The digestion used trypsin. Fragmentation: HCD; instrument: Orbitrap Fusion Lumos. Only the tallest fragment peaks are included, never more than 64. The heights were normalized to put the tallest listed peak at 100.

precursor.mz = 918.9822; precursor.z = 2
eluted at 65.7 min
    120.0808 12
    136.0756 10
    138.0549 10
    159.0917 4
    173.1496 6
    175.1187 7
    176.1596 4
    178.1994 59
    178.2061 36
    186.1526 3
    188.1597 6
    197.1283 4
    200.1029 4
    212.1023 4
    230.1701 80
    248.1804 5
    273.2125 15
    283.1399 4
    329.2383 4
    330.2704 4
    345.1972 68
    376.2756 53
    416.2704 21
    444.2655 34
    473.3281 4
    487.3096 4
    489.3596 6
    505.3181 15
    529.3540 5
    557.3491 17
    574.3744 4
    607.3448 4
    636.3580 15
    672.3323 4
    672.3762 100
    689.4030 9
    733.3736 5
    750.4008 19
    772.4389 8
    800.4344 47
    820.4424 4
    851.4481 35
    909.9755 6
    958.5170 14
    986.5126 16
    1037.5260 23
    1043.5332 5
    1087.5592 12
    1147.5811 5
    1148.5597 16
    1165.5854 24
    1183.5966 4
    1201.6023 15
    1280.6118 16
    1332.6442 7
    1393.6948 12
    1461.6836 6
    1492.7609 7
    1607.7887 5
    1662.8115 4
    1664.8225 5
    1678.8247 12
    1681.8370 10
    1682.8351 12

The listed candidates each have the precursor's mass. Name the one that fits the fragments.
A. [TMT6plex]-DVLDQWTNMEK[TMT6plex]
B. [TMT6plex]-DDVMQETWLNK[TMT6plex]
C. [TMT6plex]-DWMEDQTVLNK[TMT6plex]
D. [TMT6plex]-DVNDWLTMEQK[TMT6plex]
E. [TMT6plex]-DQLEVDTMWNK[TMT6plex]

The peptide is [TMT6plex]-DVLDQWTNMEK[TMT6plex] (A).

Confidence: 99%
Peak assignments: {"y1": 376.2756, "y2": 505.3181, "y3": 636.3580, "y4": 750.4008, "y5": 851.4481, "y6": 1037.5260, "y7": 1165.5854, "y8": 1280.6118, "y9": 1393.6948, "y10": 1492.7609, "b1": 345.1972, "b2": 444.2655, "b3": 557.3491, "b4": 672.3762, "b5": 800.4344, "b6": 986.5126, "b7": 1087.5592, "b8": 1201.6023, "b9": 1332.6442, "b10": 1461.6836, "y2-H2O": 487.3096, "y4-NH3": 733.3736, "y7-H2O": 1147.5811, "y7-NH3": 1148.5597, "b8-H2O": 1183.5966, "a2": 416.2704, "a3": 529.3540, "a5": 772.4389, "a6": 958.5170, "prec-H2O 2+": 909.9755, "imm. W": 159.0917, "tag ion": 230.1701}